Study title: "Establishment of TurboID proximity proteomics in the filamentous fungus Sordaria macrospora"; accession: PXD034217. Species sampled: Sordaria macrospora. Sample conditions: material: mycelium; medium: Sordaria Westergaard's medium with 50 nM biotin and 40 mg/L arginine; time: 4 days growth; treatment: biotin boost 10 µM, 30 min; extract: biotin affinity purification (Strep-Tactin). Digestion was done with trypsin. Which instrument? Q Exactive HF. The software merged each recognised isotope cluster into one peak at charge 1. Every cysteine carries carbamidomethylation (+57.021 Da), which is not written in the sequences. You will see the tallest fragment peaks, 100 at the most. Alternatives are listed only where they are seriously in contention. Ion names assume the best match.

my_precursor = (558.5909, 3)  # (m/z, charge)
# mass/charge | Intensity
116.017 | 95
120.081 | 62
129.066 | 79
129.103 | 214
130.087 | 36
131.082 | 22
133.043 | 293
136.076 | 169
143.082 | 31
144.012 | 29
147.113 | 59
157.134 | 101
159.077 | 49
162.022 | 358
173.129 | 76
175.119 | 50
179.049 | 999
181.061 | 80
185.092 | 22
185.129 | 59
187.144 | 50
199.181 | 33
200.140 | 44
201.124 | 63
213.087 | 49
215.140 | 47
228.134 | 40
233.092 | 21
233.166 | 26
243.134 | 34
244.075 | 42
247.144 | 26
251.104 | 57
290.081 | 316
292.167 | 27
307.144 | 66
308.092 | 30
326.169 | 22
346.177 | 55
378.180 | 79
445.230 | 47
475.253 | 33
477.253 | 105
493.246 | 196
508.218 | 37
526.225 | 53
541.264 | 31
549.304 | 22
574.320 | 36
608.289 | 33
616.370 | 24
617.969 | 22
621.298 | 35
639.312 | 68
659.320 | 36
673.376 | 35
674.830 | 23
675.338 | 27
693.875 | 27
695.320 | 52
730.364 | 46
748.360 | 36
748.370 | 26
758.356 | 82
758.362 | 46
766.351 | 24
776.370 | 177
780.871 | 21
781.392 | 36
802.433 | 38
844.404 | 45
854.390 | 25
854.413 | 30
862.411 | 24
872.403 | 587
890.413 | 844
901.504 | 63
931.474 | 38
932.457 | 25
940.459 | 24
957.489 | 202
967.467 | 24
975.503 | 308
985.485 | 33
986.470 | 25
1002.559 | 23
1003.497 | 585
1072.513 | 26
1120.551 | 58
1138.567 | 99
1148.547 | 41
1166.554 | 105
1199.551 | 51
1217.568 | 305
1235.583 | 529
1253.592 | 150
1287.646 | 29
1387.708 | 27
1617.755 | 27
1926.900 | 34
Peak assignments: 179.049 = y1 +C; 308.092 = y2 +E; 1148.547 = y9; 526.225 = b5; 639.312 = b6 +L; 776.370 = b7 +H; 890.413 = b8 +N; 1003.497 = b9 +L; 1166.554 = b10 +Y; 1253.592 = b11 +S; 748.360 = b13^2 +LE; 290.081 = y2-18; 766.351 = y6-18; 213.087 = b2-18; 508.218 = b5-18; 621.298 = b6-18; 758.356 = b7-18; 872.403 = b8-18; 985.485 = b9-18; 986.470 = b9-17; 493.246 = b9-18^2; 1235.583 = b11-18; 674.830 = b12-18^2; 675.338 = b12-17^2; 748.370 = a7; 975.503 = a9; 1138.567 = a10; 157.134 = AL-28 internal; 173.129 = SL-28 internal; 185.129 = AL internal; 200.140 = NL-28 internal; 201.124 = SL internal; 215.140 = LE-28 internal; 228.134 = NL internal; 233.092 = YS-18 internal; 243.134 = LE internal; 251.104 = YS internal; 133.043 = C(cam) immonium; 136.076 = Y immonium
Likeliest peptide: ETSHALHNLYSLEC (near certain)
PTMs: only the fixed ones
Theoretical neutral mass: 1672.7515 Da
Precursor mass error: -0.4 ppm
Cleavages seen: 9 of 13
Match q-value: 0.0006
Source protein: Pyruvate carboxylase (SMACR_05967, A0A8S8ZUM7)
Position in protein: 566-579
Organism: Sordaria macrospora
Neutral mass: 1672.751 Da